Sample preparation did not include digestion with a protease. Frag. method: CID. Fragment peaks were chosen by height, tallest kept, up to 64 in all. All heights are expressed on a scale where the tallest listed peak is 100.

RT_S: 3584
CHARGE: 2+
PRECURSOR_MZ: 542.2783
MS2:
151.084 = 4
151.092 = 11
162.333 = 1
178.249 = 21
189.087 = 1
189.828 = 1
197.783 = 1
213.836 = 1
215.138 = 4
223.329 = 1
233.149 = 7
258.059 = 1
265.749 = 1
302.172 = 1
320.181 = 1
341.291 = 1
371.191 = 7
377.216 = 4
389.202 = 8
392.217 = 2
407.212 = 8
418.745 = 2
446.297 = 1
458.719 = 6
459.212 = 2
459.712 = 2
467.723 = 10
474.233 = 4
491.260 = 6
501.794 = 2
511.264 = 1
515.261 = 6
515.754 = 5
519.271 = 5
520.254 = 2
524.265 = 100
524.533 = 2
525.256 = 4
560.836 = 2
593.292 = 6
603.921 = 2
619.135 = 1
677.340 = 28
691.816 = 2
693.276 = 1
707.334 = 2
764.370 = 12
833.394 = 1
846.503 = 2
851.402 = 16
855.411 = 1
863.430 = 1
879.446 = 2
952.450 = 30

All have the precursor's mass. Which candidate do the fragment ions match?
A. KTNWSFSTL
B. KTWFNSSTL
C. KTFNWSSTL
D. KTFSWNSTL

Candidate C.

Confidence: firm, 99%
Fragment annotation: 233.149 -> y2; 320.181 -> y3; 407.212 -> y4; 593.292 -> y5; 707.334 -> y6; 377.216 -> b3; 491.260 -> b4; 677.340 -> b5; 764.370 -> b6; 851.402 -> b7; 952.450 -> b8; 215.138 -> y2-H2O; 302.172 -> y3-H2O; 389.202 -> y4-H2O; 474.233 -> b4-NH3; 833.394 -> b7-H2O; 467.723 -> b8-H2O++; 189.087 -> internal ST